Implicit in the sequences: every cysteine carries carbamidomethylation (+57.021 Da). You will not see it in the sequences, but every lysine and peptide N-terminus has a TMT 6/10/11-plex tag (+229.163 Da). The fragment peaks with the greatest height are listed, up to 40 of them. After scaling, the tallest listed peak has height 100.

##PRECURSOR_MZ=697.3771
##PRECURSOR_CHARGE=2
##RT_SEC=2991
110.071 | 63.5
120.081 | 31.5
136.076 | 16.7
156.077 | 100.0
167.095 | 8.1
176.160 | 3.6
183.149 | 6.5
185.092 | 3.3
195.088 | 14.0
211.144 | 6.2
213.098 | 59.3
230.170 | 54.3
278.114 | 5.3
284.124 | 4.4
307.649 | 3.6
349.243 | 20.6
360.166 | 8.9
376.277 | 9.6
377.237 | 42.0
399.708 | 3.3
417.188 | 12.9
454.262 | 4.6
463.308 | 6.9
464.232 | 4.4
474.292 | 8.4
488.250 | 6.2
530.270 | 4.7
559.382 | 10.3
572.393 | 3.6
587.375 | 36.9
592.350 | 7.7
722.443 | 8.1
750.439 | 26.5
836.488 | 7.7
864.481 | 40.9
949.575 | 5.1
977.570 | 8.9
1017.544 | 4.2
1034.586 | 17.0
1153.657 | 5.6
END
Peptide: FPLYNLGFGH (99%)
Elemental formula: C66[13C]4H97N14[15N]O15; Theoretical neutral mass: 1392.7393 Da; Error: +0.2 ppm; Explained intensity: 90%; Backbone bonds with an ion: 9 of 9; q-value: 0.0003; Measured neutral mass: 1392.740 Da; Order not fixed by the main ion series: none
Peaks accounted for:
* 156.08 = y1 +H
* 213.10 = y2 +G
* 360.17 = y3 +F
* 417.19 = y4 +G
* 530.27 = y5 +L
* 377.24 = b1 +F
* 474.29 = b2 +P
* 587.38 = b3 +L
* 750.44 = b4 +Y
* 864.48 = b5 +N
* 977.57 = b6 +L
* 1034.59 = b7 +G
* 195.09 = y2-H2O
* 349.24 = a1
* 559.38 = a3
* 722.44 = a4
* 836.49 = a5
* 949.58 = a6
* 183.15 = PL-CO internal
* 211.14 = PL internal
* 278.11 = YN internal
* 488.25 = PLYN internal
* 110.07 = immonium H
* 120.08 = immonium F
* 136.08 = immonium Y
* 230.17 = tag ion

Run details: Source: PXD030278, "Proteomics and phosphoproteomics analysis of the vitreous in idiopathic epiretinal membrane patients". The analysed material came from Homo sapiens. The sample: material: vitreous humor. Enzyme: trypsin. MS instrument: Orbitrap Exploris 480 | fragmentation: HCD.